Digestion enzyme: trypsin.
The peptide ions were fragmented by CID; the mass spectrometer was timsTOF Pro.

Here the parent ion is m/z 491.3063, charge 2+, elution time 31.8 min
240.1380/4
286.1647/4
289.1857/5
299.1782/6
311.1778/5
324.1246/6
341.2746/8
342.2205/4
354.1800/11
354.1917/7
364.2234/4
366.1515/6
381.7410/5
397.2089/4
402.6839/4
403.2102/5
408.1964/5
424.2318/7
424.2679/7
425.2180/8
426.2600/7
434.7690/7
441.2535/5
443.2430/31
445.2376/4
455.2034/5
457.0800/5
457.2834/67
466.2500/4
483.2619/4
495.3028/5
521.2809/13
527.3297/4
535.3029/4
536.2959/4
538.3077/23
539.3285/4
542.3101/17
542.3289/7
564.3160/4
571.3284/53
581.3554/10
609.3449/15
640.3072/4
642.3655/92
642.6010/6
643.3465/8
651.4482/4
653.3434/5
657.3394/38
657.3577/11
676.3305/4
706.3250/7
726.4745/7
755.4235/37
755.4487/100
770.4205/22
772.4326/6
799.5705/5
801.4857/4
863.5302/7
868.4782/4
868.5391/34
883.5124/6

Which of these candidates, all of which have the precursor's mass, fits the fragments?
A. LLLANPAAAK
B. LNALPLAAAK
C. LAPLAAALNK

A
The b and y ion matches total 8 for A, 4 for B and 2 for C.

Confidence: high
Annotation: 240.14 (internal-PAA), 286.16 (y_6^2), 289.19 (y_3), 311.18 (internal-PAAA), 342.22 (y_4-18), 354.18 (internal-ANPA), 426.26 (y_9-17^2), 434.77 (y_9^2), 457.28 (y_5), 571.33 (y_6), 642.37 (y_7), 755.45 (y_8), 868.54 (y_9)